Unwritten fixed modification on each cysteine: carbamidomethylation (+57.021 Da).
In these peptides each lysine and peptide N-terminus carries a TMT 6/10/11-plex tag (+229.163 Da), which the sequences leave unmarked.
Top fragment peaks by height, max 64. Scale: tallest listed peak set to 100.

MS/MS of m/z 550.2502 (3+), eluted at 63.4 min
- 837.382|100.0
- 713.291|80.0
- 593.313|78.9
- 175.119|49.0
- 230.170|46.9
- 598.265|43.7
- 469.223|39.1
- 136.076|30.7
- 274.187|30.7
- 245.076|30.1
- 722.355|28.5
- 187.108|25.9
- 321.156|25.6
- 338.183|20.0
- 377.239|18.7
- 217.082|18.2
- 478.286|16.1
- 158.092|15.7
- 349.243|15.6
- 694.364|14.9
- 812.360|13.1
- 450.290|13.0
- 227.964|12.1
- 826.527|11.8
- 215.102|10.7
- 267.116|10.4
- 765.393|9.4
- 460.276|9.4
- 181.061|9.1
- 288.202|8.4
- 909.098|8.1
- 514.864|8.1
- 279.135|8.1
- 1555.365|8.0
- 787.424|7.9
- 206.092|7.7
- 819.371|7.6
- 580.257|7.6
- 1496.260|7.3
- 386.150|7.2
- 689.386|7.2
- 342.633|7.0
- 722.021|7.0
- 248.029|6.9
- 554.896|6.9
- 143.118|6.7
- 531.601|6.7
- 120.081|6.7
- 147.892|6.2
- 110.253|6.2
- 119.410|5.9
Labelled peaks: 120.081 F immonium; 136.076 Y immonium; 158.092 y1-17; 175.119 y1; 187.108 internal DV-28; 215.102 internal DV; 217.082 internal TD; 230.170 cleaved tag; 245.076 internal DE; 321.156 y2-17; 338.183 y2; 349.243 a1; 377.239 b1; 450.290 a2; 460.276 b2-18; 469.223 y3; 478.286 b2; 580.257 y4-18; 593.313 b3; 598.265 y4; 694.364 a4; 713.291 y5; 722.355 b4; 812.360 y6; 819.371 b5-18; 837.382 b5
Peptide matches:
1. FTDEDVDEMYR	99%
PTMs: only the fixed ones | Calculated mass: 1647.7289 Da | Bond coverage: 10 of 10 | Source protein: Myosin regulatory light chain sqh (sqh, P40423) | Residues: 136-146 | Observed mass: 1647.729 Da | Order taken from the database: none

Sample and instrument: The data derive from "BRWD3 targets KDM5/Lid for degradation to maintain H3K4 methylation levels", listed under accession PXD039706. This one is from Drosophila melanogaster. Sample details: material: embryos; time: 18-24 h after egg laying; extract: anti-HA immunoprecipitation; mixed conditions: BRWD3-HA IP and Oregon-R control IP, 3 replicates each. Protease used: trypsin. Instrument: Orbitrap Fusion (fragmentation by HCD).